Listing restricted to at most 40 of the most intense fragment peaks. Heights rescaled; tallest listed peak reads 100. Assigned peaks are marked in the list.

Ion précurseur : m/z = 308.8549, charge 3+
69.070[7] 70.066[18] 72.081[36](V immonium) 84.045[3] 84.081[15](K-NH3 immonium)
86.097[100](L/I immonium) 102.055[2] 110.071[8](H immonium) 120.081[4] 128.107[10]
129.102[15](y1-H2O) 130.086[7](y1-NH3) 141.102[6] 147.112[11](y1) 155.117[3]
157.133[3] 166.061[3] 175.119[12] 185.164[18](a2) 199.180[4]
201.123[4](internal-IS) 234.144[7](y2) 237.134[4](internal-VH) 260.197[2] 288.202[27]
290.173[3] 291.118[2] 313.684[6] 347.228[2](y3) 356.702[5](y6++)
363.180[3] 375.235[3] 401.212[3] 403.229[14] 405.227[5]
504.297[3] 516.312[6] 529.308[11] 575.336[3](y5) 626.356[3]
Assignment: IVHDLISK
Confidence: 99%
Modifications: none
Elemental formula: C42H73N11O12
Monoisotopic mass: 923.5440 Da
Explained intensity: 58%
Species: Mus musculus
Residues the ladder does not order: I1-V2, D4-L5

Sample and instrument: Organism(s): Mus musculus. Sample conditions: material: whole brain lysate immunoprecipitate; treatment: anti-Gαo IP, GDP; dose: 100 µM nucleotide; extract: gel plug in-gel tryptic digest. The protease here was trypsin. Recorded with HCD fragmentation (instrument: Q Exactive Plus).